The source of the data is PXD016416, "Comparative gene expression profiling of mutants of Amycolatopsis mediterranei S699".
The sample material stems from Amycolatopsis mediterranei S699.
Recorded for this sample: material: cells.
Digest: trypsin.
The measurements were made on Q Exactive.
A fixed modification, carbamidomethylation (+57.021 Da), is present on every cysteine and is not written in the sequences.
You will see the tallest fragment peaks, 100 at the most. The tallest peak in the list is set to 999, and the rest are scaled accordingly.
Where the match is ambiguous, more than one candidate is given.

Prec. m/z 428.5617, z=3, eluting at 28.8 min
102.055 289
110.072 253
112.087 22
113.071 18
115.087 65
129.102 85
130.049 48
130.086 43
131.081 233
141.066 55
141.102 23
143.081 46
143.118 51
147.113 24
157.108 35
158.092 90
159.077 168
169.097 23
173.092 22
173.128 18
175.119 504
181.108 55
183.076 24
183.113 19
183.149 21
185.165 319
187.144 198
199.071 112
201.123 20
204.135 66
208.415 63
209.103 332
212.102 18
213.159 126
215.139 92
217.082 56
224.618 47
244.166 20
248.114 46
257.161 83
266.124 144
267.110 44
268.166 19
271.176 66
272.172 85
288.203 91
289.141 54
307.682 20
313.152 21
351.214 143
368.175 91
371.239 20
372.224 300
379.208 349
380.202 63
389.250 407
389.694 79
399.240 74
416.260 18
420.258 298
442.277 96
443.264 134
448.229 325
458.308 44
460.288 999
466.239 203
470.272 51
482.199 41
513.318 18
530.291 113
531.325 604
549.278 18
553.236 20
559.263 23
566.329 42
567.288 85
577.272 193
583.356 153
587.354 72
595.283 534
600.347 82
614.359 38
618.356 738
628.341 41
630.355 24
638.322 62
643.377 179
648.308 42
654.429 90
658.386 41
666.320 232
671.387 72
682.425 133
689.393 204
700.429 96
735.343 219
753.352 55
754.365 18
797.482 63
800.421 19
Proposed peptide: HAGISEASAATIR - 0.99
PTMs: none; Formula: C53H90N18O19; Monoisotopic mass: 1282.6630 Da; Intensity explained: 76%; Bonds covered: 11 of 12; Organism: Amycolatopsis mediterranei
Labelled peaks:
m/z 175.119: y1
m/z 288.203: y2
m/z 389.250: y3
m/z 460.288: y4
m/z 531.325: y5
m/z 618.356: y6
m/z 689.393: y7
m/z 209.103: b2
m/z 266.124: b3
m/z 379.208: b4
m/z 466.239: b5
m/z 595.283: b6
m/z 666.320: b7
m/z 753.352: b8
m/z 157.108: y1-H2O
m/z 158.092: y1-NH3
m/z 271.176: y2-NH3
m/z 371.239: y3-H2O
m/z 372.224: y3-NH3
m/z 442.277: y4-H2O
m/z 443.264: y4-NH3
m/z 513.318: y5-H2O
m/z 257.161: y5-H2O 2+
m/z 600.347: y6-H2O
m/z 671.387: y7-H2O
m/z 800.421: y8-H2O
m/z 248.114: b3-H2O
m/z 448.229: b5-H2O
m/z 224.618: b5-H2O 2+
m/z 577.272: b6-H2O
m/z 289.141: b6-H2O 2+
m/z 648.308: b7-H2O
m/z 735.343: b8-H2O
m/z 368.175: b8-H2O 2+
m/z 181.108: a2
m/z 351.214: a4
m/z 567.288: a6
m/z 638.322: a7
m/z 115.087: internal AA-CO
m/z 131.081: internal AS-CO
m/z 141.066: internal AS-H2O
m/z 143.081: internal AA
m/z 159.077: internal AS
m/z 173.092: internal AT
m/z 173.128: internal IS-CO
m/z 183.113: internal IS-H2O
m/z 187.144: internal TI-CO
m/z 199.071: internal SE-H2O
m/z 201.123: internal IS
m/z 215.139: internal TI
m/z 217.082: internal SE
m/z 102.055: imm. E
m/z 110.072: imm. H
m/z 112.087: imm. R-NH3
Probable second peptide in the scan: RIEALVR, charge 2, m/z 428.77; its peaks: y4 458.308, b4 470.272, b5 583.356, y5 587.354, b6 682.425, y6 700.429